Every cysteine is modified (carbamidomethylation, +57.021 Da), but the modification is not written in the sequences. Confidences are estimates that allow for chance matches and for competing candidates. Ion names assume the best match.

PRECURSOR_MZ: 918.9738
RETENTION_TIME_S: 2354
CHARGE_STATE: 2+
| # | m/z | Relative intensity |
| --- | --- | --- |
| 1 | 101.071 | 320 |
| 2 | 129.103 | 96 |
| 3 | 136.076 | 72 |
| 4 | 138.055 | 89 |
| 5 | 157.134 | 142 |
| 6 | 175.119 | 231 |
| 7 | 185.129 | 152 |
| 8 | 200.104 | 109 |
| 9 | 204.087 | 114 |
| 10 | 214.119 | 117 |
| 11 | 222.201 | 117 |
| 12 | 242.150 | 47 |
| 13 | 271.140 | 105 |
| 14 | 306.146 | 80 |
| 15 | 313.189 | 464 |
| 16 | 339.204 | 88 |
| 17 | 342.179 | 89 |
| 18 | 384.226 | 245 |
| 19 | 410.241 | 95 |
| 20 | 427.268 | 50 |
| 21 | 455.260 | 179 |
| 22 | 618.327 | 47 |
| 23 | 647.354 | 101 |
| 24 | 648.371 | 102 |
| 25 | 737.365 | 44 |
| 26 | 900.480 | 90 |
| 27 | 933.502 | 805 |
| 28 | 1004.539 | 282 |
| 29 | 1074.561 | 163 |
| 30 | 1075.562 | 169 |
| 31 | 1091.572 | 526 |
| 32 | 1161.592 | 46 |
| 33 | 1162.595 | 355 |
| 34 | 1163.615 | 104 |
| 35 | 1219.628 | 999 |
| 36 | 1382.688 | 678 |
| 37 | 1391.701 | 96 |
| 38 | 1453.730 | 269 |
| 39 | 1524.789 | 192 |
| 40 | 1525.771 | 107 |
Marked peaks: [(175.119, "y1 +R"), (933.502, "y9"), (1004.539, "y10 +A"), (1091.572, "y11 +S"), (1162.595, "y12 +A"), (1219.628, "y13 +G"), (1382.688, "y14 +Y"), (1453.730, "y15 +A"), (185.129, "b2 +AL"), (313.189, "b3 +Q"), (384.226, "b4 +A"), (455.260, "b5 +A"), (618.327, "b6 +Y"), (157.134, "a2"), (427.268, "a5"), (200.104, "internal QA"), (242.150, "internal LQ"), (271.140, "internal QAA"), (306.146, "internal AAY"), (101.071, "immonium Q"), (136.076, "immonium Y")]
Suggested sequence: ALQAAYGASAPSMTSAALR, probability 0.90
Modifications: none
Precursor mass error: +7.1 ppm
Share of listed intensity explained: 75%
Backbone bonds with an ion: 10 of 18
Protein: Aflatoxin B1 aldehyde reductase member 4 (AKR7L, Q8NHP1)
Position in protein: 251-269
Protein's organism: Homo sapiens
Stretches of unproven order: A1-L2, P11-L18

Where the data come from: The analysed material came from Homo sapiens. Proteins were digested with trypsin. Fragmentation | HCD.